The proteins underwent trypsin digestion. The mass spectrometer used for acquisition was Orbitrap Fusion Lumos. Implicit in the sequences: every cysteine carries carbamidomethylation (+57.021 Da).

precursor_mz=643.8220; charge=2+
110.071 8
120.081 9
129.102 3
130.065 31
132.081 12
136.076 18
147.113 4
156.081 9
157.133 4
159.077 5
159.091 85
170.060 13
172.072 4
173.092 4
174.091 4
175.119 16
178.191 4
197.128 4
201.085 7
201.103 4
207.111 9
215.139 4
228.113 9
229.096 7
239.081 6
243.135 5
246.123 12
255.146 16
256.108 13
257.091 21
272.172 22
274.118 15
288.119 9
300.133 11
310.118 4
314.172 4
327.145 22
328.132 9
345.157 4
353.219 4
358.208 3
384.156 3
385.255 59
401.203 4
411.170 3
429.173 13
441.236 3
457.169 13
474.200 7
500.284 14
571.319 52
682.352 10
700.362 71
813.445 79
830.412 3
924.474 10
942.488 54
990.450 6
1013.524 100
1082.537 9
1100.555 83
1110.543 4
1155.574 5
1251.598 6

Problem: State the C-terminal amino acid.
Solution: Arginine, symbol R.

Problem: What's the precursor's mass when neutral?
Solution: 1285.629 Da [(m/z − 1.00728) × 2].

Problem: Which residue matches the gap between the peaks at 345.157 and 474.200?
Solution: A difference of 129.043 is observed; it matches glutamate (E), residue mass 129.043.

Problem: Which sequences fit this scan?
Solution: WSAELEADLPR - 99%

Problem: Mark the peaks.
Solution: y1 at 175.119, y2 at 272.172, y3 at 385.255, y4 at 500.284, y5 at 571.319, y6 at 700.362, y7 at 813.445, y8 at 942.488, y9 at 1013.524, y10 at 1100.555, b2 at 274.118, b3 at 345.157, b4 at 474.200, y2-NH3 at 255.146, y6-H2O at 682.352, y8-H2O at 924.474, y10-H2O at 1082.537, b2-H2O at 256.108, b3-H2O at 327.145, a2 at 246.123, internal SA at 159.077, internal AE-CO at 173.092, internal AE at 201.085, internal EL-CO at 215.139, internal EL at 243.135, internal SAE at 288.119, internal AEL at 314.172, internal SAEL at 401.203, immonium W at 159.091

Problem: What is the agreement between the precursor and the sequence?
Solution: Theory gives m/z 643.8224; the error is then -0.6 ppm.

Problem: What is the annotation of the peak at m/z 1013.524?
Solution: That peak, m/z 1013.524, is y9: the last 9 residues (AELEADLPR), charge 1+.

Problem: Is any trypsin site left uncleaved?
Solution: None.

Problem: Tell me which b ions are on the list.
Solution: b2, b3 and b4.